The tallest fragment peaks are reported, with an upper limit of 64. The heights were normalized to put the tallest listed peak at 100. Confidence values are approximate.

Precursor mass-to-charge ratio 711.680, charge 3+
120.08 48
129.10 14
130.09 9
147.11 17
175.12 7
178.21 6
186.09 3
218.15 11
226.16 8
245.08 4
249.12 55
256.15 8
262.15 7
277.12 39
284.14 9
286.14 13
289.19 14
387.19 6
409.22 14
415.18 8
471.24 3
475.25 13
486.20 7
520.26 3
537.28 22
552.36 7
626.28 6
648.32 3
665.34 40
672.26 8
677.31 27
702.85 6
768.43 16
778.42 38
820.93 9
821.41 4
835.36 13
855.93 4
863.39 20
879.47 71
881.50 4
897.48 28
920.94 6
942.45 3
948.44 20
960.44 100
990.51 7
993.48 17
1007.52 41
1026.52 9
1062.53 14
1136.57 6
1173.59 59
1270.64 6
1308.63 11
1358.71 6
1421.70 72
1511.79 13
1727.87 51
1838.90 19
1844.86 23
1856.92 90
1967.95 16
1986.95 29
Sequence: FEESEGRLPKPWSDADAAK (almost certain)
Modifications: none; Molecular formula: C94H141N25O32; Cleavages seen: 14 of 18; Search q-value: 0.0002; Protein's organism: Trichoplusia ni; Measured neutral mass: 2132.018 Da; Stretches of unproven order: G6-R7, P9-K10, S13-D14, A15-D16
Assignments: 120.08 F immonium, 129.10 y1-H2O, 130.09 y1-NH3, 147.11 y1, 218.15 y2, 226.16 internal PK, 249.12 a2, 256.15 internal PW-CO, 277.12 b2, 284.14 internal PW, 289.19 y3, 387.19 y4-NH3, 475.25 y5, 486.20 internal PWSD, 672.26 internal PWSDAD, 677.31 y7, 820.93 y15^2, 835.36 b7, 855.93 y16-NH3^2, 863.39 y8, 948.44 b8, 960.44 y9, 993.48 y18^2, 1173.59 b10, 1270.64 b11, 1511.79 y14, 1727.87 y16, 1838.90 y17-H2O, 1844.86 b16, 1856.92 y17, 1967.95 y18-H2O, 1986.95 b18

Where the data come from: The study covers Spodoptera frugiperda and Trichoplusia ni. Sample conditions: strain: High Five; material: cells; extract: tryptic peptides, high pH reversed-phase prefractionated; method: MaxQuant Andromeda peak list, HCD FTMS. The peptides come from proteins digested with trypsin. Fragment m/z values are singly charged equivalents where a charge could be assigned, and as recorded otherwise.